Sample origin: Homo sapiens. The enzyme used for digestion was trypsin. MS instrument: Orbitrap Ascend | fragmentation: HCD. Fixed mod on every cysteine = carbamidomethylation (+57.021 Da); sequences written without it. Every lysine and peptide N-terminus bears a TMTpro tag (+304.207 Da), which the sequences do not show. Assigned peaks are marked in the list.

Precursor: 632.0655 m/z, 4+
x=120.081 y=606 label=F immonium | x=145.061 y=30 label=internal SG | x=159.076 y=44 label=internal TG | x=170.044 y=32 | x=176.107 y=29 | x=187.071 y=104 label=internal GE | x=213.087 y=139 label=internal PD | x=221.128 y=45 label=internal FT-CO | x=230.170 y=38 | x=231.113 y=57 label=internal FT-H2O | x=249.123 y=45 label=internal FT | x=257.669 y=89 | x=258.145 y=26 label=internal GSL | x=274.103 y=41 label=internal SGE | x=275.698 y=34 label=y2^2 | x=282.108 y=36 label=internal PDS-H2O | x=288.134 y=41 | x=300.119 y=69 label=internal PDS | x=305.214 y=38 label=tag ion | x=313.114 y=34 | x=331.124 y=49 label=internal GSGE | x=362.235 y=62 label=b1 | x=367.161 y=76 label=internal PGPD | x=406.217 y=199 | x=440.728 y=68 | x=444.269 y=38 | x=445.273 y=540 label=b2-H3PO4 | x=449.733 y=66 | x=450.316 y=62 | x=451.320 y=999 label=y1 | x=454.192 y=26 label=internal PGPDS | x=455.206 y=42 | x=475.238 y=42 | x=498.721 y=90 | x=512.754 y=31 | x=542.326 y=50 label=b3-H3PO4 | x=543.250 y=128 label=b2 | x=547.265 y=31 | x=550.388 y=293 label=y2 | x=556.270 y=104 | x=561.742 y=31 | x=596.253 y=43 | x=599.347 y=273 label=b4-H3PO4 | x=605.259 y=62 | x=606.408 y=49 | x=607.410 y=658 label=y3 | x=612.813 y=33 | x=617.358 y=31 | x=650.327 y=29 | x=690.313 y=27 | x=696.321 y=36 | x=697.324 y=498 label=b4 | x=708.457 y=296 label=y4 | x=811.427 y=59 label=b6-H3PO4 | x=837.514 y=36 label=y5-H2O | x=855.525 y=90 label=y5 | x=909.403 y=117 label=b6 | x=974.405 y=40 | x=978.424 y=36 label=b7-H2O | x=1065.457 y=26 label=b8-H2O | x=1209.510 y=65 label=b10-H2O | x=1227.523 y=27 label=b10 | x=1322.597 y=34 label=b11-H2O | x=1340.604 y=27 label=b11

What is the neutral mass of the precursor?
2524.233 Da [(m/z − 1.00728) × 4].

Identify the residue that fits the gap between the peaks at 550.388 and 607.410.
Gap 57.022: glycine (G), residue mass 57.021.

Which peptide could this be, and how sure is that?
GT[Phospho]PGPDSSGSLGSGEFTGVK, firm

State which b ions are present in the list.
b1, b2, b4, b6, b10 and b11.

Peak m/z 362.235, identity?
The ion observed at m/z 362.235 is b1. It represents the first residue (G), charge 1+.

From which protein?
Epidermal growth factor receptor substrate 15-like 1 (EPS15L1, Q9UBC2), residues 365 to 384.

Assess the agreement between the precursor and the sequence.
Theoretical m/z = 632.0659, thus error = -0.6 ppm.